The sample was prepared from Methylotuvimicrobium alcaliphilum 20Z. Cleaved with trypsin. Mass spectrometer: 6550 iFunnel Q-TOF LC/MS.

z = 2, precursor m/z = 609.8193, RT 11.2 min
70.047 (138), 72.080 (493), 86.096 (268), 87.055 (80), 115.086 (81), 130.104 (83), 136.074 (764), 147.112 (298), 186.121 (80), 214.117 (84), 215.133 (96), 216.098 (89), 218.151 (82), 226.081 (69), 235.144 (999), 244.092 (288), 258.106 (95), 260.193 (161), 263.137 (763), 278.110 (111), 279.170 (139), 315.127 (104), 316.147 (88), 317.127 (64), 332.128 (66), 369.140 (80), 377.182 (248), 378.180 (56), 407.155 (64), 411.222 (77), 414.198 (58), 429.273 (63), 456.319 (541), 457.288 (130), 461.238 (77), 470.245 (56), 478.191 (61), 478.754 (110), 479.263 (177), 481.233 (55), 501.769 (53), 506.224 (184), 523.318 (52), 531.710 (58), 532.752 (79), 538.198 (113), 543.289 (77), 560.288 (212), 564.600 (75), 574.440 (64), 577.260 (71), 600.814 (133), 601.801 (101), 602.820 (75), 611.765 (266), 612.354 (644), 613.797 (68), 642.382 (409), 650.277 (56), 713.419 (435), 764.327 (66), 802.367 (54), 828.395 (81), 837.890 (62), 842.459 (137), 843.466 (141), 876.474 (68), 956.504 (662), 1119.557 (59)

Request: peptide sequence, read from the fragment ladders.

With m/z 609.8193 and charge 2+, the precursor has a neutral mass of 1217.624 Da.

From the C-terminus, the y series, with water plus one proton (19.018) as its origin:
y1 147.112: +128.094 = K
y2 260.193: +113.081 = L/I
y4 456.319: +196.126 = tentatively P + V, order unknown
y? 642.382: +186.063 = tentatively W, or A + D, or E + G, order unknown
y? 713.419: +71.037 = A
y? 842.459: +129.040 = E
y? 956.504: +114.045 = N
y? 1119.557: +163.053 = Y
Difference between MH+ and the last y ion: 99.07 = V

For the b series, read from the N-terminus and start from a proton (1.007):
b2 263.137: +262.130 = tentatively V + Y, order unknown
b3 377.182: +114.045 = N
b4 506.224: +129.042 = E
b5 577.260: +71.036 = A

What the steps support is VYNEA[gap 186.063][gap 196.126]LK; they leave the rest open. Leu and Ile weigh the same, so both are written L.

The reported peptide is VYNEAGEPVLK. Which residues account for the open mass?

186.063 = GE (calculated 186.064)
196.126 = PV (calculated 196.121)
The peptide's calculated mass is 1217.629 Da.

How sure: almost certain
Explained peaks: a2 = 235.144, imm. Y = 136.074, b2 = 263.137, y9 = 956.504, y4 = 456.319, imm. V = 72.080, y7 = 713.419, y6 = 642.382, y1 = 147.112, internal NE = 244.092, imm. L/I = 86.096, b3 = 377.182, y10++ = 560.288, b4 = 506.224, y2 = 260.193, y8 iso1 = 843.466, y8 = 842.459, precursor-H2O++ = 600.814, y9++ = 478.754, internal NEA = 315.127, internal EAG = 258.106, internal NE-CO = 216.098, imm. N = 87.055, b5 = 577.260, internal NE-H2O = 226.081, internal YNE = 407.155, internal YNEA = 478.191, y10 = 1119.557, y9-NH3++ = 470.245